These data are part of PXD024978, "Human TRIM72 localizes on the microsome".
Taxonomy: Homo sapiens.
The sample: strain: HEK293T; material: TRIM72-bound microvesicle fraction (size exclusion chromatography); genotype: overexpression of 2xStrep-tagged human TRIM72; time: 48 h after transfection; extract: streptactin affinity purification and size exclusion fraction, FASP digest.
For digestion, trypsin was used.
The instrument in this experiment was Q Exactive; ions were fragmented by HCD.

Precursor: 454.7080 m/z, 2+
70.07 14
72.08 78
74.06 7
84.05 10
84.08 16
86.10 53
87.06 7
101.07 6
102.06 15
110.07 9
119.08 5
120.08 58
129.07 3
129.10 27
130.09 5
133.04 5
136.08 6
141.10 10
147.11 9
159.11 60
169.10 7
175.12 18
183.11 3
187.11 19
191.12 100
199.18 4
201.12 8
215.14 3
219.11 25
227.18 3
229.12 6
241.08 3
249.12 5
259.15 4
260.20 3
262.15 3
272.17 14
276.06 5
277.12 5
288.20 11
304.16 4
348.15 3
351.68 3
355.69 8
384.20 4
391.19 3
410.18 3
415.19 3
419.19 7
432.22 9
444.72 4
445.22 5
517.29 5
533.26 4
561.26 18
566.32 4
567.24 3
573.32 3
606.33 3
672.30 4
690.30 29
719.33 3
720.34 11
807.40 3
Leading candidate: AFEEQER (secure, 99%)
Mass error: -2.3 ppm; Share of listed intensity explained: 39%; Bond coverage: 6 of 6; From protein: Multidrug resistance-associated protein 1 (ABCC1, P33527); Protein positions: 1167-1173; Protein's organism: Homo sapiens; Residues the ladder does not order: none
Ion assignments:
* 84.05 = imm. E-H2O
* 101.07 = imm. Q
* 102.06 = imm. E
* 120.08 = imm. F
* 175.12 = y(1)
* 191.12 = a(2)
* 219.11 = b(2)
* 304.16 = y(2)
* 348.15 = b(3)
* 410.18 = y(6)-H2O++
* 415.19 = y(3)-NH3
* 419.19 = y(6)++
* 432.22 = y(3)
* 561.26 = y(4)
* 672.30 = y(5)-H2O
* 690.30 = y(5)